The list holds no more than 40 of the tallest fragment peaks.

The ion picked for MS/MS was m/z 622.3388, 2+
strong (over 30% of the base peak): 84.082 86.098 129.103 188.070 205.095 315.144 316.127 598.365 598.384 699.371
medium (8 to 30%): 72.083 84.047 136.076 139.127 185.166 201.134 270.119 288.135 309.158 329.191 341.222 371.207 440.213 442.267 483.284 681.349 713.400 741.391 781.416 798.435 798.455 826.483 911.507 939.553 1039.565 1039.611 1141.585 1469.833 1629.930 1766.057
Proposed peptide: AEKLEQVLQW
Probability correct: 0.99
Close rivals: none
Modified residues: none
Mass error: +1.8 ppm
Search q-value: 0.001
Order not shown by the fragments: A1-L4, E5-Q6
Fragment annotation: y2-H2O 315.144 | Imm-L/I 86.098 | y2-NH3 316.127 | y1 205.095 | b6 699.371 | b7 798.435 | b4 442.267 | Imm-V 72.083 | b8 911.507 | b9 1039.565 | b7-NH3 781.416 | b6-H2O 681.349

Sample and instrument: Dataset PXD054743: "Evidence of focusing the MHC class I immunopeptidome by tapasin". Sample: Homo sapiens. Recorded for this sample: strain: LCL 721.220; material: B-lymphoblast cell line; genotype: HLA-B*44:02 with tapasin; extract: MHC class I immunoaffinity purified peptides, acid eluted; fraction: 6. Data were acquired on peptides that had not been treated with a protease. The measurements were made on TripleTOF 5600.